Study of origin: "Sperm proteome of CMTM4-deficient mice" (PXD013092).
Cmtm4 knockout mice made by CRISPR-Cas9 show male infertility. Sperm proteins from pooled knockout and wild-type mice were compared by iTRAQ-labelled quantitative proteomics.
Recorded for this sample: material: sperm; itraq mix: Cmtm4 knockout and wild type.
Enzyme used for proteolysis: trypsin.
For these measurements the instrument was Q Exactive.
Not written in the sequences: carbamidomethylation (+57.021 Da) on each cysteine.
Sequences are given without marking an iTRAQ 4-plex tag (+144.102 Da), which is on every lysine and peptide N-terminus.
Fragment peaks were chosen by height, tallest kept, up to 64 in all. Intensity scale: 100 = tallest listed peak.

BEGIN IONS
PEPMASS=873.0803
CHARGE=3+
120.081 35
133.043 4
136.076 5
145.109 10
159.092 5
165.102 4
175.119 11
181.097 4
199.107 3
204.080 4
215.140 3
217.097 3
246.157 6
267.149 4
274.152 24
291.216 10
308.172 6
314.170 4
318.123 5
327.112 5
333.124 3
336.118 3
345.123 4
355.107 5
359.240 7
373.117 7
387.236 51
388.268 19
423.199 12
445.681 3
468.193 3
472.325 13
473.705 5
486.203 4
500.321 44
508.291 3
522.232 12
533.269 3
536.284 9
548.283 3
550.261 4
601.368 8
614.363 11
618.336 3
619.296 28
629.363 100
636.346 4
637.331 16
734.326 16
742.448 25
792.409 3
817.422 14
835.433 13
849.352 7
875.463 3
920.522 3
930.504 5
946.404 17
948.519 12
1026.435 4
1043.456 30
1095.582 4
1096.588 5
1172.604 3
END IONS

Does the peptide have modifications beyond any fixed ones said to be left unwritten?
Yes, it bears deamidation on N2.

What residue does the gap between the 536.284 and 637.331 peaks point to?
The gap comes to 101.047. The residue that fits is threonine (T), residue mass 101.048.

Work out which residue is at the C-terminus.
Arginine, written R.

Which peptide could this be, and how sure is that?
YN[Deamidated]LTPTIFFCATPPDDGNLCR (very strong, 99%)

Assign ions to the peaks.
* 120.081 = imm(F)
* 133.043 = imm(C(cam))
* 136.076 = imm(Y)
* 145.109 = whole tag
* 175.119 = y1
* 308.172 = b1
* 318.123 = y2-NH3
* 333.124 = internal CAT
* 423.199 = b2
* 473.705 = y8++
* 508.291 = a3
* 522.232 = y9++
* 536.284 = b3
* 619.296 = y5
* 637.331 = b4
* 734.326 = y6
* 817.422 = b6-H2O
* 835.433 = b6
* 849.352 = y7
* 920.522 = a7
* 930.504 = b7-H2O
* 946.404 = y8
* 948.519 = b7
* 1026.435 = y9-NH3
* 1043.456 = y9
* 1095.582 = b8
* 1096.588 = b8 isotope

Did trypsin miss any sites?
No.